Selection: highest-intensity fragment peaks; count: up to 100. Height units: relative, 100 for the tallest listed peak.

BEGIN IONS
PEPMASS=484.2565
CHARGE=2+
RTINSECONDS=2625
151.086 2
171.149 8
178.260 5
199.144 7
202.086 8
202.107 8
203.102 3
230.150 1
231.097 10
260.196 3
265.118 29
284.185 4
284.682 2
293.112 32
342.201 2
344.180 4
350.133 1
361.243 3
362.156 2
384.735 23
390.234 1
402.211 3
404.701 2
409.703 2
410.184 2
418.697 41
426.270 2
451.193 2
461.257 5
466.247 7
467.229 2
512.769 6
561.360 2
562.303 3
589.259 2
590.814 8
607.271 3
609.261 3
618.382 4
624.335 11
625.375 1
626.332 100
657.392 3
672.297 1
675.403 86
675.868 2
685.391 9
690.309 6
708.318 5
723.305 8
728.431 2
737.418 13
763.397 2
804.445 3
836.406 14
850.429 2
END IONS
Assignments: 260.196 = y2 +KI, 361.243 = y3 +T, 561.360 = y5 +SL, 618.382 = y6 +G, 675.403 = y7 +G, 804.445 = y8 +E, 293.112 = b2 +YE, 350.133 = b3 +G, 607.271 = b6 +GSL, 708.318 = b7 +T, 836.406 = b8 +K, 657.392 = y7-H2O, 589.259 = b6-H2O, 690.309 = b7-H2O, 409.703 = b8-H2O++, 265.118 = a2
Rank 1: YEGGSLTKI (0.99)
Calculated monoisotopic mass: 966.5022 Da
Precursor mass error: -3.9 ppm
Intensity explained: 37%
Bonds covered: 7 of 8
Protein: Diacylglycerol kinase gamma (DGKG, P49619)
Protein positions: 535-543
Order not shown by the fragments: S5-L6

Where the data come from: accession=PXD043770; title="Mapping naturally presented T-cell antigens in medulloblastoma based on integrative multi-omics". Source organism: Homo sapiens. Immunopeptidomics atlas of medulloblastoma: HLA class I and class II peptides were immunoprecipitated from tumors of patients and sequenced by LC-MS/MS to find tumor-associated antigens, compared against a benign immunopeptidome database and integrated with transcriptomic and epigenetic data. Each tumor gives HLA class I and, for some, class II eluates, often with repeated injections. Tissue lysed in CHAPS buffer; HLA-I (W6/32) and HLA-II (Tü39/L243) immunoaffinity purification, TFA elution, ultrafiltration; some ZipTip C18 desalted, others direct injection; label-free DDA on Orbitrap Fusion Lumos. Was there a digestion step? No, the peptides were measured without protease treatment. Acquired on Orbitrap Fusion Lumos with CID.